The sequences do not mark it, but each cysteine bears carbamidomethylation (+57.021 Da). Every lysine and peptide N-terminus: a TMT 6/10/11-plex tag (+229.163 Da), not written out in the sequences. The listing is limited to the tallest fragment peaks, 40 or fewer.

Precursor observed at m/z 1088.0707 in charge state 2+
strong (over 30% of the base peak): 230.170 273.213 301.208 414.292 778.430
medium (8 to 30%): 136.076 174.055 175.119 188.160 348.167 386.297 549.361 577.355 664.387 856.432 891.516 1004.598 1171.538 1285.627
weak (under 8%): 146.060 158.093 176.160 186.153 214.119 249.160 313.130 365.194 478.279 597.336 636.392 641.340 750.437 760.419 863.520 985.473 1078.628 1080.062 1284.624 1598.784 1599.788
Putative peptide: ALYSNILGEENTYLW[+3.9949]R
P(correct): 90%
Other candidates: none
Modified residues: oxidation to kynurenine on W15; Elemental formula: C96[13C]4H152N23[15N]O30; Bond coverage: 13 of 15; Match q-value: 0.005; Taxon: Mus musculus; Neutral mass: 2174.127 Da; Order not shown by the fragments: G8-E9, N11-T12
Ions assigned:
  136.076 imm(Y)
  158.093 y1-NH3
  175.119 y1
  230.170 cleaved tag
  273.213 a1
  301.208 b1
  348.167 y2-NH3
  365.194 y2
  386.297 a2
  414.292 b2
  478.279 y3
  549.361 a3
  577.355 b3
  636.392 a4
  641.340 y4
  664.387 b4
  750.437 a5
  760.419 b5-H2O
  778.430 b5
  856.432 y6
  863.520 a6
  891.516 b6
  985.473 y7
  1004.598 b7
  1171.538 y9
  1284.624 y10
  1285.627 y10 iso1
  1598.784 y13
  1599.788 y13 iso1

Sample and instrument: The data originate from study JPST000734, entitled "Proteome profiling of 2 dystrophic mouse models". The sample derives from Mus musculus. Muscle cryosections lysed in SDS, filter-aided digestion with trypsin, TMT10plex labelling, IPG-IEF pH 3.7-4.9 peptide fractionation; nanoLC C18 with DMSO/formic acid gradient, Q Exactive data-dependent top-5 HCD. The sample: strain: C57BL/6 background; material: tibialis anterior muscle; health: mixed: healthy and Duchenne muscular dystrophy models; time: 16 weeks of age; multiplexed genotypes: wild type, mdx, mdx52 (3 mice each); fraction: IEF fraction 54. enzyme=trypsin. MS2 spectra: HCD, acquired on Q Exactive.